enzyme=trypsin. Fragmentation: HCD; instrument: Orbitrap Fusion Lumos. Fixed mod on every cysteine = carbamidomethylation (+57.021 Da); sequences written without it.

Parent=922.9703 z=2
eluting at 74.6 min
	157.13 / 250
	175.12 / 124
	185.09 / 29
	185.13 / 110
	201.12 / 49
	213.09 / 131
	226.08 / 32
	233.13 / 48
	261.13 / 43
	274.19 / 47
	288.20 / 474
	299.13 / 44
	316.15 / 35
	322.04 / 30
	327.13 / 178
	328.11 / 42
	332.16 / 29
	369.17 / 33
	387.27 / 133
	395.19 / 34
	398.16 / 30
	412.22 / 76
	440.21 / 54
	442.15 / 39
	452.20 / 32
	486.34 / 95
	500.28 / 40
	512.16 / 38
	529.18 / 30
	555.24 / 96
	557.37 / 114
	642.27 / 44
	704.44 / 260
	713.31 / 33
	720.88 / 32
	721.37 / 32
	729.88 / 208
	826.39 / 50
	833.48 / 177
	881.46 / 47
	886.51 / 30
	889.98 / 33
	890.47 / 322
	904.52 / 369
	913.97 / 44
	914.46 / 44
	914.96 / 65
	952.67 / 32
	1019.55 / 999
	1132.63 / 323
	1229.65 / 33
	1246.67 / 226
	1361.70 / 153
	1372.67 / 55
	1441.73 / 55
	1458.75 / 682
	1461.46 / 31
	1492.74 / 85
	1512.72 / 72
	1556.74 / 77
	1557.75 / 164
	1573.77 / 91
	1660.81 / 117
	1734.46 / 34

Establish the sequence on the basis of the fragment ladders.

The precursor sits at m/z 922.9703 with charge 2+, so the neutral mass is 1843.926 Da.

The y ions, taken from the C-terminus, build up from water plus a proton (19.018):
y1 175.12: +156.10 = R
y2 274.19: +99.07 = V
y3 387.27: +113.08 = L/I
y4 486.34: +99.07 = V
y5 557.37: +71.03 = A
y6 704.44: +147.07 = F
y7 833.48: +129.04 = E
y8 904.52: +71.04 = A
y9 1019.55: +115.03 = D
y10 1132.63: +113.08 = L/I
y11 1246.67: +114.04 = N
y12 1361.70: +115.03 = D
y13 1458.75: +97.05 = P
y14 1573.77: +115.02 = D
y15 1660.81: +87.04 = S
MH+ minus the last y ion: 184.12 = a gap, perhaps A + L/I

Starting from a proton (1.007), the b series reads from the N-terminus:
b2 185.13: +184.12 = a gap, perhaps A + L/I
b? 713.31: +528.18 = a gap, not read here
b? 826.39: +113.08 = L/I

These steps get as far as [gap 184.12]SDPDNLDAEFAVLVR, leaving the gaps open. Each L may be isoleucine.

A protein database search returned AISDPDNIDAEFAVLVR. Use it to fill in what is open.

AI accounts for the 184.12 gap (calc. 184.121).
Peptide mass: 1843.932 Da (calculated).

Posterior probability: 99%
Assigned peaks: {"157.13": "a2", "175.12": "y1", "185.09": "DP-CO internal", "185.13": "b2", "201.12": "IS internal", "213.09": "DP internal", "274.19": "y2", "316.15": "ISD internal", "327.13": "PDN internal", "328.11": "DPD internal", "369.17": "b4-H2O", "387.27": "y3", "440.21": "PDNI internal", "442.15": "DPDN internal", "486.34": "y4", "555.24": "PDNID internal", "557.37": "y5", "704.44": "y6", "713.31": "b7", "721.37": "y13-NH3^2+", "729.88": "y13^2+", "826.39": "b8", "833.48": "y7", "886.51": "y8-H2O", "904.52": "y8", "913.97": "precursor-H2O^2+", "914.46": "precursor-NH3^2+", "914.96": "precursor-NH3^2+ 13C", "1019.55": "y9", "1132.63": "y10", "1229.65": "y11-NH3", "1246.67": "y11", "1361.70": "y12", "1441.73": "y13-NH3", "1458.75": "y13", "1556.74": "y14-NH3", "1573.77": "y14", "1660.81": "y15"}